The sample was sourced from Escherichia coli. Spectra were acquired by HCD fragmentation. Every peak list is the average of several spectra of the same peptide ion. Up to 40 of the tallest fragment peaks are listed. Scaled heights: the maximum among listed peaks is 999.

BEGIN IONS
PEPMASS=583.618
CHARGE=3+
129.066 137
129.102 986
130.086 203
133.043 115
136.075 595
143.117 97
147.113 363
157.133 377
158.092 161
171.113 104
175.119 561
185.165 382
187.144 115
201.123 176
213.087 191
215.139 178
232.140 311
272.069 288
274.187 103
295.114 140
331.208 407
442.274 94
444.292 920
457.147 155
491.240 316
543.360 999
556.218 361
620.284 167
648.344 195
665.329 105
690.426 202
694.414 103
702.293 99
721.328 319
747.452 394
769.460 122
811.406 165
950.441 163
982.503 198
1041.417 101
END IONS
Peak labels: y1 = 175.119; y2 = 232.140; y3 = 331.208; y4 = 444.292; y5 = 543.360; y6 = 690.426; y7 = 747.452; y1-NH3 = 158.092; b2-H2O = 272.069; b4-H2O = 457.147; b5-H2O = 556.218; internal-VA-CO = 143.117; internal-VA = 171.113; C(cam) immonium = 133.043
Peptide matches:
1) EC[+57.0215]ANVAENNGFVLVGR 90%
Mods: carbamidomethylation on C2
Molecular formula: C73H117N23O25S
Matched intensity: 45%
Protein: Uncharacterized protein YffR (yffR, P76549)
Order not shown by the fragments: E1-N9